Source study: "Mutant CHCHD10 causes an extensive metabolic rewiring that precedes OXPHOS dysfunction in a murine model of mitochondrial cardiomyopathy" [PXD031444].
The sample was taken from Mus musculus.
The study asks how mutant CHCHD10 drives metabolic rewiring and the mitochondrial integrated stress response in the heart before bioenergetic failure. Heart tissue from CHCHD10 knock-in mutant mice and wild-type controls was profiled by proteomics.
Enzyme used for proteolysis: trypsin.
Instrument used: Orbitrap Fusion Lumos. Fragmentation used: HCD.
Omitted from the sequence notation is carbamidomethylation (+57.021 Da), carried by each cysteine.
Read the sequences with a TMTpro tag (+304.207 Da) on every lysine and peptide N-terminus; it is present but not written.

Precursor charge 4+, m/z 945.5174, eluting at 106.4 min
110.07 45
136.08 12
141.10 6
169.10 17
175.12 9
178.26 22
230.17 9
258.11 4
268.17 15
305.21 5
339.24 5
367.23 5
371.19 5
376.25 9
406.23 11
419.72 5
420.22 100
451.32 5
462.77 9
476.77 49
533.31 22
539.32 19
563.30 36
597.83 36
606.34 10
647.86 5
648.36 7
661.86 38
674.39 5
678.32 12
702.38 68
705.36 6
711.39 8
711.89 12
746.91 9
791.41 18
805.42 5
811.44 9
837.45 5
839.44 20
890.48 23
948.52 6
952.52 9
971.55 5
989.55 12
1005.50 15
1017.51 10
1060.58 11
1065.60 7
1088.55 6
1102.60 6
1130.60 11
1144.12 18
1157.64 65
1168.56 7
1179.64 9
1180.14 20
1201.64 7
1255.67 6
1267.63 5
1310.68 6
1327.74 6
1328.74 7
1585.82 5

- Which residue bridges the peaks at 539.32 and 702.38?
  For a gap of 163.06, the match is tyrosine (Y), with residue mass 163.06.

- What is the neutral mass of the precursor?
  Mass (neutral) 3778.040 Da, computed as (m/z − 1.00728) × 4.

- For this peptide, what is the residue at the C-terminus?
  R = arginine.

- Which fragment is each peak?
  b4^2 420.22; b3 702.38; y11 1157.64; b5^2 476.77; Imm-H 110.07; b8^2 661.86; b7^2 597.83; y5 563.30; y8 890.48; b6^2 533.31; b4 839.44; y20^2 M+1 1180.14; b2 539.32; y7 791.41; y19^2 1144.12; AP internal 169.10; VAP internal 268.17; Imm-Y 136.08; b9^2 M+1 711.89; y6 678.32; y9 989.55; y10 1060.58; y1 175.12; y20^2 1179.64; b10^2 746.91; b1 376.25; a4 811.44; b5 952.52; b9^2 711.39; b6 1065.60; y13 M+1 1328.74; AP-28 internal 141.10; y13 1327.74; a3 674.39; PAVV internal 367.23; LEQ internal 371.19; y15 1585.82; tag ion 305.21; EQ internal 258.11

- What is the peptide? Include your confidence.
  AYYHLLEQVAPKGDEEGIPAVVIDMSGLR - near certain
Likely also present: WGEAGAEYVVESTGVFTTMEKAGAHLK [z=4] - y1 451.32; b5 805.42; b7 1005.50; b8 1168.56; b9 1267.63